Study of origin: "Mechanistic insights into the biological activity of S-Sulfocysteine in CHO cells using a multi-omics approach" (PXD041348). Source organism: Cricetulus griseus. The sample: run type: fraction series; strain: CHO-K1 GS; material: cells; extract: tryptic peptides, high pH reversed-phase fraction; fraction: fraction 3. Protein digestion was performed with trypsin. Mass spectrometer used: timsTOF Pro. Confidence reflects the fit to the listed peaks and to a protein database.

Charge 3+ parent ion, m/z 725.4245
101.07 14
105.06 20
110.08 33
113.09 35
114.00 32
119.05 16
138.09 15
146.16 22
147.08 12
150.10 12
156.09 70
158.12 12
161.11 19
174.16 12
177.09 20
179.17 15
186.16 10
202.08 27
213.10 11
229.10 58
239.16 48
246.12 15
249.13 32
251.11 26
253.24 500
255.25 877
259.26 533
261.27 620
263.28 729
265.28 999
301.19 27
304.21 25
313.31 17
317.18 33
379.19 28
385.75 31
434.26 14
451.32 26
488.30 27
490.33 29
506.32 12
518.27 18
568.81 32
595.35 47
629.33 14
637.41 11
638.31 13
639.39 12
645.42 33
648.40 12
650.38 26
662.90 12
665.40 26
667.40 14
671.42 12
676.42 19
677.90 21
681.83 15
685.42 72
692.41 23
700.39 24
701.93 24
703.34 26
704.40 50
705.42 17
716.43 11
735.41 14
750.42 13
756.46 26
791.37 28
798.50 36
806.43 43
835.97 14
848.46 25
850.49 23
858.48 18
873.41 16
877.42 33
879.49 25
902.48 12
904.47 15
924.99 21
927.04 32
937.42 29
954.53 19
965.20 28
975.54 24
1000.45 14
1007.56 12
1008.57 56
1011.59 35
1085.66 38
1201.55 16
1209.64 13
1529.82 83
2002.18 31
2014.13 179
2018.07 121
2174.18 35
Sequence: [TMTpro]-EK[TMTpro]YGINTDPPK[TMTpro]
Estimated confidence: strong, 85%
Also possible: none
Mods: a TMTpro tag on the N-terminus, a TMTpro tag on K2 and a TMTpro tag on K11; Monoisotopic mass: 2173.2565 Da; Precursor error: -2.2 ppm; Observed mass: 2173.252 Da; Order taken from the database: K2-I5, N6-D8
Peak annotations: 434.26 -> b(1), 451.32 -> y(1), 645.42 -> y(3), 975.54 -> y(6), 1011.59 -> b(3)-H2O, 1529.82 -> b(8)